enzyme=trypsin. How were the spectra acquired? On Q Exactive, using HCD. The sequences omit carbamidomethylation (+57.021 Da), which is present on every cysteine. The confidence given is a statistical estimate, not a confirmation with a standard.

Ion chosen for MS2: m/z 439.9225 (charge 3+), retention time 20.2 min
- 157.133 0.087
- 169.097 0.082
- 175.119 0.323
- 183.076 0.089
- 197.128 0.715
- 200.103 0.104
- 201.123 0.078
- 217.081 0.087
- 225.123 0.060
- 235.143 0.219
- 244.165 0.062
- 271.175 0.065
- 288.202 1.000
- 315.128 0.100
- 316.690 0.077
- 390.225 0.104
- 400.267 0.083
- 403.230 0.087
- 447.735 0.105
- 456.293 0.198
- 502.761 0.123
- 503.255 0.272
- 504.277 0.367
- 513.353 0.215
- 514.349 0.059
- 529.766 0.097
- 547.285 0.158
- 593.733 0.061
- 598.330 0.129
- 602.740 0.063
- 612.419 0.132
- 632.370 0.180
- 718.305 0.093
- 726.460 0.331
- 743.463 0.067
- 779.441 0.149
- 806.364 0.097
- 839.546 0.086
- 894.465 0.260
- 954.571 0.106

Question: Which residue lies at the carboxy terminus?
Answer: K (lysine).

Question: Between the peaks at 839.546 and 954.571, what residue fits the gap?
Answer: They sit 115.025 apart, and that matches aspartate (D) (residue mass 115.027).

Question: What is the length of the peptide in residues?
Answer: 11 residues.

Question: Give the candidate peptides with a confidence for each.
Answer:
* VYTDINVIRPK [firm, 99%]

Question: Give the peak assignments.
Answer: {"235.143": "a2", "244.165": "y2", "400.267": "y3", "513.353": "y4", "612.419": "y5", "726.460": "y6", "839.546": "y7", "954.571": "y8"}

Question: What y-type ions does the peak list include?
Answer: y2, y3, y4, y5, y6, y7 and y8.